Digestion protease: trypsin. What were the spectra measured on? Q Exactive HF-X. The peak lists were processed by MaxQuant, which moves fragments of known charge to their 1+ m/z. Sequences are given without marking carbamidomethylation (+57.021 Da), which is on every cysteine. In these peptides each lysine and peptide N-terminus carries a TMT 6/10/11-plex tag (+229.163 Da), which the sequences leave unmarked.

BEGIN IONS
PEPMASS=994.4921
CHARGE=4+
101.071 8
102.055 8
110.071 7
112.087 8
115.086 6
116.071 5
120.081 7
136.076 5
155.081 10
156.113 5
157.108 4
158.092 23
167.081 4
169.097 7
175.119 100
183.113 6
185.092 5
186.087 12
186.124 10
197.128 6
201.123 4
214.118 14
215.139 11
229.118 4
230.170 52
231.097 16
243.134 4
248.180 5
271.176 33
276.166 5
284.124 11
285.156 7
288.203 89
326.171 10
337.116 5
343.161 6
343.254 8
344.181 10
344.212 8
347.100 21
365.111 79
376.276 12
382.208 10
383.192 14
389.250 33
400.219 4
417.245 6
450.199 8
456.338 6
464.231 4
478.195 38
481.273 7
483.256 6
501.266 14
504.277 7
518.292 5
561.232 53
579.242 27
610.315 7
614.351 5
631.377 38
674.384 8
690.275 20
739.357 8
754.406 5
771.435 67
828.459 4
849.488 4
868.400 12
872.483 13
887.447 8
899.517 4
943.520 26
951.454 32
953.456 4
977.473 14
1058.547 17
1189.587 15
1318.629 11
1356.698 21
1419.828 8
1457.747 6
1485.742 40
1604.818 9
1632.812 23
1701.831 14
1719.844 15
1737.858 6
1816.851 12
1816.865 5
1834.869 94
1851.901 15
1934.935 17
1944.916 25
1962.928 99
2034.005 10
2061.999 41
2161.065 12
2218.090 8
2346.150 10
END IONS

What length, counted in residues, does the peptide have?
31 residues in total.

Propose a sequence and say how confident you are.
  NHEEEMKEFSNQVVGQVNVEMDATPGIDLTR	99%

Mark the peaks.
101.071 Q immonium; 102.055 E immonium; 110.071 H immonium; 112.087 R-NH3 immonium; 120.081 F immonium; 157.108 y1-H2O; 158.092 y1-NH3; 175.119 y1; 186.124 y3-H2O++; 230.170 cleaved tag; 276.166 y2; 285.156 internal VGQ; 343.161 internal NVE; 344.212 b1; 383.192 internal PGID; 389.250 y3; 478.195 internal EFSN; 481.273 b2; 504.277 y4; 610.315 b3; 674.384 y6; 739.357 b4; 754.406 y7-NH3; 771.435 y7; 868.400 b5; 872.483 y8; 943.520 y9; 1058.547 y10; 1189.587 y11; 1318.629 y12; 1356.698 b7; 1457.747 a8; 1485.742 b8; 1604.818 a9; 1632.812 b9; 1701.831 b10-H2O; 1719.844 b10; 1816.851 b11-NH3; 1944.916 b12-NH3

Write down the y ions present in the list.
y1, y2, y3, y4, y6, y7, y8, y9, y10, y11 and y12.

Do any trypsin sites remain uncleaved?
No cut occurred after K7, so the count is 1.